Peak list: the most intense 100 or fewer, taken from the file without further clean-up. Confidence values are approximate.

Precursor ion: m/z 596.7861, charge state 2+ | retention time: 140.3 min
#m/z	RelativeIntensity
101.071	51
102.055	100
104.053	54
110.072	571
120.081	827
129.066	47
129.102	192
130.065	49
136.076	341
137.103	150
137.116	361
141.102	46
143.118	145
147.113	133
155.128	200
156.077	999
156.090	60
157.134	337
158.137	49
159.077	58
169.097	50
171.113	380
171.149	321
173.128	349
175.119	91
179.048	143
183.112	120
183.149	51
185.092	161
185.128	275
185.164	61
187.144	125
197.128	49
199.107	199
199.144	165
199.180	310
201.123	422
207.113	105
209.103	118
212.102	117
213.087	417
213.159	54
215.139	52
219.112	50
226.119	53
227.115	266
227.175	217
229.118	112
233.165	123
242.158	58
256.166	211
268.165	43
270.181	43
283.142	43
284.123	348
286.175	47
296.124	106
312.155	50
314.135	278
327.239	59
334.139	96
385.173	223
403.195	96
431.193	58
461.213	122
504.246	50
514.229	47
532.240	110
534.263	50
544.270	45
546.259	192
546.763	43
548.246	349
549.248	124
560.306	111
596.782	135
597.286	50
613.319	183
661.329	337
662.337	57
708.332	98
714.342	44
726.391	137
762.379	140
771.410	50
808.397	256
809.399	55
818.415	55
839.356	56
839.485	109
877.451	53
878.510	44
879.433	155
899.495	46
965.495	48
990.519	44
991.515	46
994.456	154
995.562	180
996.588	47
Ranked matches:
- TPDAFISSFAH - 99%
Chemical formula: C55H77N13O17 | Protein match: Mucosa-associated lymphoid tissue lymphoma translocation protein 1 (MALT1, Q9UDY8) | Protein's organism: Homo sapiens | Precursor neutral mass: 1191.558 Da | Residues the ladder does not order: S8-F9
Fragment matches: imm(H) = 110.072; imm(F) = 120.081; y1 = 156.077; a2 = 171.113; b2 = 199.107; y2-H2O = 209.103; y2 = 227.115; int. PDA = 284.123; b3-H2O = 296.124; b3 = 314.135; int. DAF = 334.139; b4 = 385.173; int. PDAF = 431.193; y4 = 461.213; a5 = 504.246; b5-H2O = 514.229; b5 = 532.240; y10(2+) = 546.259; y10(2+) M+1 = 546.763; y5 = 548.246; y5 M+1 = 549.248; p(2+) = 596.782; p(2+) M+1 = 597.286; y6 = 661.329; y6 M+1 = 662.337; b7-H2O = 714.342; y7 = 808.397; y7 M+1 = 809.399; y8 = 879.433; y9 = 994.456

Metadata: The sample was taken from Homo sapiens. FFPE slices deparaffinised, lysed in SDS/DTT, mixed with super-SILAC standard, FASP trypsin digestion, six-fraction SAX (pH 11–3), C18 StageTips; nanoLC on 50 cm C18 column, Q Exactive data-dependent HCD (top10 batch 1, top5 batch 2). Sample conditions: material: formalin-fixed paraffin-embedded tumor tissue; clinical group: diffuse large B-cell lymphoma; mixed: patient tumor and super-SILAC cell line standard; extract: tryptic peptides, strong anion exchange fractionation. Tandem mass spectra were obtained by HCD.